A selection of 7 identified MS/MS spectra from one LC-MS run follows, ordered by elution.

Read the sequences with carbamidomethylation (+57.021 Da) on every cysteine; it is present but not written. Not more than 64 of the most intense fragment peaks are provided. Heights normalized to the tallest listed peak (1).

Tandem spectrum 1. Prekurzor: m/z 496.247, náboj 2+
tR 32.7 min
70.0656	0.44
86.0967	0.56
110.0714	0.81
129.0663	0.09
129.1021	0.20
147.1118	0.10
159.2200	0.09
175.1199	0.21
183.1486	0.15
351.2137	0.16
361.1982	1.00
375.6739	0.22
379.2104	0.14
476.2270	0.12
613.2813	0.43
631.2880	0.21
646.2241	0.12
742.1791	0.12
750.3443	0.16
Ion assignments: 175.1199 y1; 361.1982 y2; 476.2270 y3; 613.2813 y4; 750.3443 y5; 375.6739 y5²⁺; 129.0663 b2; 379.2104 b4; 631.2880 b6; 351.2137 a4; 86.0967 immonium L/I; 110.0714 immonium H
Shortlist: {"GALHHDWR": "firm, 99%"}
Theoretical neutral mass: 990.4784 Da | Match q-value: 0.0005 | Order taken from the database: G1-A2

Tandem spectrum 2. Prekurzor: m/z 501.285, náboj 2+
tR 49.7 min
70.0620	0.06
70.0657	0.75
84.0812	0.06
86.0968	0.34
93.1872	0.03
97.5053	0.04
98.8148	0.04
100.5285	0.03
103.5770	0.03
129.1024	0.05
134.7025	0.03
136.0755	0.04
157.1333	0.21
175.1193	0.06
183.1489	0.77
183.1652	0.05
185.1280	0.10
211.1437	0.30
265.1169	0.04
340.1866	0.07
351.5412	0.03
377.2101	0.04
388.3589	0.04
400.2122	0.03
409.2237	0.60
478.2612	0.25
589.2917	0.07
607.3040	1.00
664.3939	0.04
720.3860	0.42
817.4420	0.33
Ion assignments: 175.1193 y1; 377.2101 y3; 478.2612 y4; 607.3040 y5; 720.3860 y6; 817.4420 y7; 409.2237 y7²⁺; 185.1280 b2; 589.2917 y5-H2O; 157.1333 a2; 183.1489 internal PI-CO; 211.1437 internal PI; 340.1866 internal PIE; 70.0657 immonium P; 86.0968 immonium L/I
Shortlist: {"LAPIETTTR": "firm, 99%"}
Theoretical neutral mass: 1000.5553 Da | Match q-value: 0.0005 | Taxon: Trypanosoma cruzi | Order taken from the database: L1-A2

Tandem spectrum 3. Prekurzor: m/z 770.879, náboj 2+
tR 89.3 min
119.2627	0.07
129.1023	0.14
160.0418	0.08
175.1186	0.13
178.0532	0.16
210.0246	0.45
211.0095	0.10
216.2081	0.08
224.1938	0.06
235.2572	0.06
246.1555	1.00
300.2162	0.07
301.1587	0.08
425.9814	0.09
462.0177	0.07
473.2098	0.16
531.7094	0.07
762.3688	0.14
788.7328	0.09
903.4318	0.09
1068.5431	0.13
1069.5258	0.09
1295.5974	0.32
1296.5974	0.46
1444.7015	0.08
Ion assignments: 175.1186 y1; 246.1555 y2; 1068.5431 y9; 301.1587 b3; 473.2098 b5; 1295.5974 b12; 762.3688 prec-NH3²⁺; 1296.5974 b12+i
Shortlist: {"SGRGDLFFVNSDAR": "good, 90%"}
Theoretical neutral mass: 1539.7430 Da | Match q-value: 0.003 | Order taken from the database: S1-R3, G4-D5, L6-D12

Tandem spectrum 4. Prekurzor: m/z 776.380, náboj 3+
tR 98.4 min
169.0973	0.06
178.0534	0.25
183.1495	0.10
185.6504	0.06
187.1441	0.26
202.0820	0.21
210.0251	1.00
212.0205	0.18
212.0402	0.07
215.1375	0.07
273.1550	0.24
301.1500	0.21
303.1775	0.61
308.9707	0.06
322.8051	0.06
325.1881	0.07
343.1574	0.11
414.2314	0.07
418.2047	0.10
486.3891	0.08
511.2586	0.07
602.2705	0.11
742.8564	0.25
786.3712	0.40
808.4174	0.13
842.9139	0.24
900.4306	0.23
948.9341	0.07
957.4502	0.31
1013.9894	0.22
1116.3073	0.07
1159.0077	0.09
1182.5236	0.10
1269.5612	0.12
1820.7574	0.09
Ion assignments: 303.1775 y2; 418.2047 y3; 602.2705 y10²⁺; 742.8564 y13²⁺; 786.3712 y14²⁺; 842.9139 y15²⁺; 900.4306 y16²⁺; 957.4502 y17²⁺; 1013.9894 y18²⁺; 202.0820 b3; 301.1500 b4; 414.2314 b5; 948.9341 y17-NH3²⁺; 273.1550 a4; 169.0973 internal PA
Shortlist: {"SGGVLNDISPALPDSNRTDDQR": "good, 90%"}
Theoretical neutral mass: 2326.1149 Da | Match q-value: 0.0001 | Order taken from the database: S1-G3, P10-L12, P13-D19, Q21-R22

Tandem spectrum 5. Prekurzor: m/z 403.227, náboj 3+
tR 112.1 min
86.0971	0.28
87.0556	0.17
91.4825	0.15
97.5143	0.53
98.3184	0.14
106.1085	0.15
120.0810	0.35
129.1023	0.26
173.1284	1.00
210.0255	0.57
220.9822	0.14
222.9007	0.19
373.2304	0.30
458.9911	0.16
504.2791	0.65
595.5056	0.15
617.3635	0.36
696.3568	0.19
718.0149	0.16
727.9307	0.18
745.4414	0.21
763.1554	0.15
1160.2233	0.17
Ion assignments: 504.2791 y4; 617.3635 y5; 373.2304 y6²⁺; 173.1284 a2; 86.0971 immonium L/I; 120.0810 immonium F
Shortlist: {"SIFDKLDTLR": "good, 90%"}
Theoretical neutral mass: 1206.6608 Da | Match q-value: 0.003 | Order taken from the database: S1-D4, D7-R10

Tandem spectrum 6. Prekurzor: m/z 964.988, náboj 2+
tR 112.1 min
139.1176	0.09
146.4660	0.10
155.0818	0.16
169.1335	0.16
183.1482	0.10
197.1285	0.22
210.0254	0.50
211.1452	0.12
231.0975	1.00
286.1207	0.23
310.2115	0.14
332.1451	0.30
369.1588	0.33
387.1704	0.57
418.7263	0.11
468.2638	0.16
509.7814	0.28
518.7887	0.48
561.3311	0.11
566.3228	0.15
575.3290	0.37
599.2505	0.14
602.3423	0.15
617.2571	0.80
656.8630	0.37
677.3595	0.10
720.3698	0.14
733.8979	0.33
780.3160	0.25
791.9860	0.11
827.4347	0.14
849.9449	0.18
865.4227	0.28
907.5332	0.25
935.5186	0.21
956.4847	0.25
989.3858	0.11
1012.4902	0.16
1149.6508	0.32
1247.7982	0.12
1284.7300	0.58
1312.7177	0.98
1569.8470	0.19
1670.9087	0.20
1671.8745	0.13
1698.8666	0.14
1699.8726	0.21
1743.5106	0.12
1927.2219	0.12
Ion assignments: 231.0975 y2; 332.1451 y3; 617.2571 y6; 780.3160 y7; 602.3423 b6; 935.5186 b9; 468.2638 b9²⁺; 518.7887 b10²⁺; 1149.6508 b11; 575.3290 b11²⁺; 1312.7177 b12; 656.8630 b12²⁺; 733.8979 b14²⁺; 1698.8666 b16; 849.9449 b16²⁺; 599.2505 y6-H2O; 509.7814 b10-H2O²⁺; 566.3228 b11-H2O²⁺; 956.4847 prec-NH3²⁺; 155.0818 internal GP; 286.1207 internal PGM; 387.1704 internal PGMT; 1699.8726 b16+i
Shortlist: {"AGRFLGPHVTLYPGMTPD": "good, 90%"}
Theoretical neutral mass: 1927.9615 Da | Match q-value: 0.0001 | Order taken from the database: A1-G6, P7-V9, P13-G14, P17-D18

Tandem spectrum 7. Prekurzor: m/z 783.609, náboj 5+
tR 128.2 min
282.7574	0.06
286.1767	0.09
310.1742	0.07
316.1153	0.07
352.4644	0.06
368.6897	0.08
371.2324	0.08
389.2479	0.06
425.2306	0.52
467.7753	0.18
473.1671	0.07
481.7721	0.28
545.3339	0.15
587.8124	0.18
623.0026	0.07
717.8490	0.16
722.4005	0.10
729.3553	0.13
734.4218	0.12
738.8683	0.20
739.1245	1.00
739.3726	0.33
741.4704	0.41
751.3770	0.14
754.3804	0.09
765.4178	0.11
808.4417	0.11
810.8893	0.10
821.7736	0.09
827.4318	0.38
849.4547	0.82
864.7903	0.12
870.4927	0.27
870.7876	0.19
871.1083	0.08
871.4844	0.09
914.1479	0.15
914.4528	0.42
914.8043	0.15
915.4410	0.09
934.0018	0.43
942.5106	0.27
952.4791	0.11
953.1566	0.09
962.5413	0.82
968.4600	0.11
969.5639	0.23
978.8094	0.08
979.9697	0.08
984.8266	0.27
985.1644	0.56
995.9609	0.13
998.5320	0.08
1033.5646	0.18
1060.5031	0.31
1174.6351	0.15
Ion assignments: 545.3339 y5; 741.4704 y7; 371.2324 y7²⁺; 870.4927 y8; 969.5639 y9; 934.0018 y17²⁺; 623.0026 y17³⁺; 1033.5646 y19²⁺; 722.4005 y20³⁺; 765.4178 y21³⁺; 808.4417 y22³⁺; 827.4318 y23³⁺; 914.1479 y25³⁺; 952.4791 y26³⁺; 984.8266 y27³⁺; 734.4218 b6; 849.4547 b7; 425.2306 b7²⁺; 962.5413 b8; 481.7721 b8²⁺; 1174.6351 b10; 587.8124 b10²⁺; 717.8490 b12²⁺; 810.8893 b14²⁺; 389.2479 b3-H2O; 473.1671 internal PDME; 985.1644 y27³⁺+i
Shortlist: {"IHRVIDDLPDMEGEEVAKPQEWGATKVEPVGLLSR": "good, 90%"}
Theoretical neutral mass: 3913.0044 Da | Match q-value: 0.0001 | Order taken from the database: I1-D6, M11-E12, A17-K18, P19-K26, P29-V30, G31-R35

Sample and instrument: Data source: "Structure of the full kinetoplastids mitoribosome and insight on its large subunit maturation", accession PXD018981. Species listed for the study: Leishmania tarentolae and Trypanosoma cruzi cruzi. Proteins were digested with trypsin. The data come from Q Exactive.